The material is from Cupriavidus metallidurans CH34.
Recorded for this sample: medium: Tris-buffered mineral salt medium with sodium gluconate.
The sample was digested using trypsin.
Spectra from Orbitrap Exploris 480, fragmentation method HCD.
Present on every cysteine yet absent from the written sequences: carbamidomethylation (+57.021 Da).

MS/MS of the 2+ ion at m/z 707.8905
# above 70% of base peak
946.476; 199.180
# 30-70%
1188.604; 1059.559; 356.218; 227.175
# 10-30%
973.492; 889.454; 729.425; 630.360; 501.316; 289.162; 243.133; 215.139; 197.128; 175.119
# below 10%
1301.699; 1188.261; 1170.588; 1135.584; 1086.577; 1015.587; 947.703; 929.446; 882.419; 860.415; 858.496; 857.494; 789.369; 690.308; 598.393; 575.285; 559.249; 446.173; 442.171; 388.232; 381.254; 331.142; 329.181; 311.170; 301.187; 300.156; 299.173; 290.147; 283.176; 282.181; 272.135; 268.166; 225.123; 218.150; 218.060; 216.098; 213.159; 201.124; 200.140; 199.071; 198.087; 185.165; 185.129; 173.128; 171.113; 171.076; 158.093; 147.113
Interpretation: LIEIGCVELVNR (99%)
Mods: only the fixed ones; Calculated mass: 1413.7650 Da; Precursor error: +1.0 ppm; Explained intensity: 75%; Backbone bonds with an ion: 11 of 11; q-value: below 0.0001; Source protein: DNA polymerase III subunit epsilon (dnaQ, Q1LL88); Residues: 21-32; Species: Cupriavidus metallidurans; Observed mass: 1413.766 Da
Ions assigned:
- 946.48: y8
- 199.18: a2
- 1188.60: y10
- 227.18: b2
- 1059.56: y9
- 356.22: b3
- 215.14: internal-IE-28
- 630.36: y5
- 175.12: y1
- 889.45: y7
- 729.43: y6
- 501.32: y4
- 243.13: internal-IE
- 289.16: y2
- 1170.59: y10-18
- 185.17: internal-LV-28
- 388.23: y3
- 272.14: y2-17
- 171.11: internal-IG
- 213.16: internal-LV
- 929.45: y8-17
- 331.14: internal-IGC
- 300.16: internal-EIG
- 218.06: internal-GC
- 158.09: y1-17
- 225.12: internal-IE-18
- 446.17: internal-GCVE
- 1301.70: y11
Likely interfering peptide: GASLIIAVDGIDDR (2+), giving b3 216.10, y2 290.15, b4 329.18, y6 690.31, y7 789.37, y8 860.42, y9 973.49, y10 1086.58